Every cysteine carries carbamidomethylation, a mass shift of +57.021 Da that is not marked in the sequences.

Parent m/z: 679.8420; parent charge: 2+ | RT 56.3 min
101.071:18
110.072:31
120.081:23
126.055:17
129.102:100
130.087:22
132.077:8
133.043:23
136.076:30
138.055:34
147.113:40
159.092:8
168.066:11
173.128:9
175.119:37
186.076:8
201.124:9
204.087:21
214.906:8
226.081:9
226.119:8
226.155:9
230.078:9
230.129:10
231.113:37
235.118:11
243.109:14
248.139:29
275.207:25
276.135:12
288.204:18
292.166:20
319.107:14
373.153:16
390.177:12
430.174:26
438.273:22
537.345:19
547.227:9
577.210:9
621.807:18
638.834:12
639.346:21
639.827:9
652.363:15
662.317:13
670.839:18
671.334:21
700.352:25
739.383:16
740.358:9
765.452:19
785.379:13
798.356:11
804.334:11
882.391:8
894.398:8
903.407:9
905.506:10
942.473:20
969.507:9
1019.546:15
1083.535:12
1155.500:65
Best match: QFNGM(ox)IDVYKK
Assignment confidence: 0.99
Close rivals: none found
PTMs: oxidation on M5; Chemical formula: C61H95N15O18S; Share of listed intensity explained: 46%; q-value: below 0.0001
Identified fragments:
m/z 147.113: y1 +K
m/z 275.207: y2 +K
m/z 438.273: y3 +Y
m/z 537.345: y4 +V
m/z 652.363: y5 +D
m/z 765.452: y6 +I
m/z 969.507: y8 +GM(ox)
m/z 276.135: b2 +QF
m/z 390.177: b3 +N
m/z 129.102: y1-18
m/z 130.087: y1-17
m/z 905.506: y8-64
m/z 1019.546: y9-64
m/z 373.153: b3-17
m/z 430.174: b4-17
m/z 577.210: b5-17
m/z 804.334: b7-18
m/z 903.407: b8-18
m/z 101.071: a1
m/z 248.139: a2
m/z 670.839: prec-18^2+
m/z 671.334: prec-17^2+
m/z 319.107: int(NGM(ox))
m/z 120.081: imm F
m/z 136.076: imm Y

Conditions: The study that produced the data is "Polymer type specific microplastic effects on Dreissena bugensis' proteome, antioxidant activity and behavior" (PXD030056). The sample originates from Dreissena rostriformis bugensis. Conditions of this sample: material: digestive gland. Protease: trypsin. Instrument of acquisition: Q Exactive HF-X.